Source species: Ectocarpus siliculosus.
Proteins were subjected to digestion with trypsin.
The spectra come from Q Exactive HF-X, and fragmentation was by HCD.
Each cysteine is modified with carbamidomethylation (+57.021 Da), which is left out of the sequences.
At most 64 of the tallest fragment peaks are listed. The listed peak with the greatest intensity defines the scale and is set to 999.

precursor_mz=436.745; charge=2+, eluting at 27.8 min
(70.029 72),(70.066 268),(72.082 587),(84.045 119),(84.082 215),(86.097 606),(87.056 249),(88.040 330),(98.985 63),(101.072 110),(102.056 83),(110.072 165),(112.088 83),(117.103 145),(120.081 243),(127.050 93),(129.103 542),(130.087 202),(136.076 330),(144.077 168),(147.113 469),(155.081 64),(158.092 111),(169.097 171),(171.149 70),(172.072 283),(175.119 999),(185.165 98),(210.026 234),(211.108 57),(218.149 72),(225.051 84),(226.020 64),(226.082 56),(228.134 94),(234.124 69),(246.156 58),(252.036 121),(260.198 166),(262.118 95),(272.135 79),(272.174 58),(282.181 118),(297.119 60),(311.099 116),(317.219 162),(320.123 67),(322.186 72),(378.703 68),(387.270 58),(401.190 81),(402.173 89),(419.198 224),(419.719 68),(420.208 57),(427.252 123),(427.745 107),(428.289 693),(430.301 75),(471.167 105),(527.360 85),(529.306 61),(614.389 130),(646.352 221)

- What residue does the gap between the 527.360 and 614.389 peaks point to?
  That is a gap of 87.029, so it matches serine (S) (residue mass 87.032).

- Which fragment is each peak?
  immonium P at 70.066 | immonium V at 72.082 | immonium K-NH3 at 84.082 | immonium L/I at 86.097 | a1 at 87.056 | y1-H2O at 129.103 | y1-NH3 at 130.087 | a2 at 144.077 | y1 at 147.113 | b2 at 172.072 | y2 at 260.198 | internal PAI at 282.181 | precursor-H2O++ at 427.745 | y4 at 428.289 | y5 at 527.360 | y6 at 614.389

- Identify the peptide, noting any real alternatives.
  NGSSVPAIK, probability 99%